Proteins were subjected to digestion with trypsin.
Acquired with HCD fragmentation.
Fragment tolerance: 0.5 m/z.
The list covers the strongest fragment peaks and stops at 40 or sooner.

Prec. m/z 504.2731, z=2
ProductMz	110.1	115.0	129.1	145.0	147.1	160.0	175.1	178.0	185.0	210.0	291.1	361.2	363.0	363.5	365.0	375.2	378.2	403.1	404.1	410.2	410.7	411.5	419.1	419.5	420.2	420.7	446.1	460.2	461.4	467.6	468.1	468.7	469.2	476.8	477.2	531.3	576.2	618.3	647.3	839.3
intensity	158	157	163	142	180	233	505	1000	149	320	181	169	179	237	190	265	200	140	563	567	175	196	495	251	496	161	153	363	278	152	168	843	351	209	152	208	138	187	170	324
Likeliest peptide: APNH[Carbamidomethyl]AVVSR
Est. probability: 90%
Other possibilities: nothing close
Elemental formula: C42H70N16O13; Calculated mass: 1006.5308 Da; Precursor mass error: +0.8 ppm; Explained intensity: 31%; Bonds covered: 7 of 8; Neutral mass: 1006.532 Da; Order not shown by the fragments: V7-S8
Identified fragments:
y1: 175.1
y3: 361.2
y6²⁺: 363.0
y7²⁺: 420.2
y4: 460.2
y8²⁺: 468.7
b4: 477.2
y5: 531.3
b6: 647.3
y7: 839.3